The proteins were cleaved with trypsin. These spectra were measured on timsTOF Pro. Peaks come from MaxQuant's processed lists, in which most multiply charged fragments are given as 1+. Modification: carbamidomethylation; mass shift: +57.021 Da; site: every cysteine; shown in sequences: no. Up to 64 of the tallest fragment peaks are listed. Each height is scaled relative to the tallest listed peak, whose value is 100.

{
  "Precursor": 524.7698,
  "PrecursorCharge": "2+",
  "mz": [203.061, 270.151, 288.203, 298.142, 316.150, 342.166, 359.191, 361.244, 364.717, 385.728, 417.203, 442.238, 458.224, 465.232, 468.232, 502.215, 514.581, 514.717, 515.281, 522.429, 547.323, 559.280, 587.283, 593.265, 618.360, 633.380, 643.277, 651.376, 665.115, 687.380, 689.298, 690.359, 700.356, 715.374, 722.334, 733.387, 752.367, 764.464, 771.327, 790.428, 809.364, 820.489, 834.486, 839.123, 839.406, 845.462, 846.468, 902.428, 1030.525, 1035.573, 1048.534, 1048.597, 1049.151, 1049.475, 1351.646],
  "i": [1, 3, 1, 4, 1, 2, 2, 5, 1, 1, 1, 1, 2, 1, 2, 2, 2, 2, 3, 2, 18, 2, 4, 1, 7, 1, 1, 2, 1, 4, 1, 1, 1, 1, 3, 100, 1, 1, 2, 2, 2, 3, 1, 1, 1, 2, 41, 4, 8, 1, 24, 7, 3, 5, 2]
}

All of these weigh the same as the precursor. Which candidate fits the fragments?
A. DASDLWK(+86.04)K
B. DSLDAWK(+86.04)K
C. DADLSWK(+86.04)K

B, sequence DSLDAWK(+86.04)K. Per candidate, the matched b and y ions number 4 for A, 8 for B and 4 for C.

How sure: 85%
Peak assignments: b3-H2O = 298.142; b3 = 316.150; y2 = 361.244; b5 = 502.215; y3 = 547.323; int(DAWK(+86.04)) = 587.283; y4 = 618.360; y5-H2O = 715.374; y5 = 733.387; y6 = 846.468; b7 = 902.428; parent = 1048.534